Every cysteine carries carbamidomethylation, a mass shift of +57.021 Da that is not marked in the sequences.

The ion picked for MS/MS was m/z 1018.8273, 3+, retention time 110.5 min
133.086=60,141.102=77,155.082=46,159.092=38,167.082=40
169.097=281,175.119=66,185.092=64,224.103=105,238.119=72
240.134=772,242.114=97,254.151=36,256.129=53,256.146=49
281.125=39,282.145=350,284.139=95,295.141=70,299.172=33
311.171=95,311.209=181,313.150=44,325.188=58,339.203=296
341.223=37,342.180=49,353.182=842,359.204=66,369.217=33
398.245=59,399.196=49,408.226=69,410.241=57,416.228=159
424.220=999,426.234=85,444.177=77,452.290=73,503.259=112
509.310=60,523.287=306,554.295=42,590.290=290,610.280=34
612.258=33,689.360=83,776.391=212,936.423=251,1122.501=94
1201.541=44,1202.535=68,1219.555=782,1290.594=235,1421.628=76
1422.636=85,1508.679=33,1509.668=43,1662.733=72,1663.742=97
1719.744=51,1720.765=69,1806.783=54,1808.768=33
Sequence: (me2)-AAPAAVLGP(ox)SALGQSGPGSMAPWCSVSSGPSR (prob. 20%); (me2)-AAPAAVLGPSALGQSGPGSM(ox)APWCSVSSGPSR (prob. 10%); (me2)-AAPAAVLGPSALGQSGP(ox)GSMAPWCSVSSGPSR (prob. 5%)
Neutral mass: 3053.460 Da
Fragment annotation (first sequence):
ion	m/z
imm W	159.092
y1	175.119
internal SGP-H2O	224.103
internal APA	240.134
internal SGP	242.114
internal LGQ	299.172
internal APAA	311.171
a4	311.209
b4	339.203
y3-NH3	342.180
y3	359.204
y4-NH3	399.196
b5	410.241
y4	416.228
internal PAAVL	452.290
y5	503.259
b6	509.310
y6	590.290
y11(2+)	610.280
y7	689.360
y8	776.391
y9	936.423
y10	1122.501
y11-H2O	1201.541
y11-NH3	1202.535
y11	1219.555
y12	1290.594
y13	1421.628
y13 M+1	1422.636
y16	1662.733
y16 M+1	1663.742
y18	1806.783

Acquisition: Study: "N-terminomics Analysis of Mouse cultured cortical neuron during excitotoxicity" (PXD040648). Organism of origin: Mus musculus. Digested with trypsin. MS2 spectra: HCD, acquired on LTQ Orbitrap.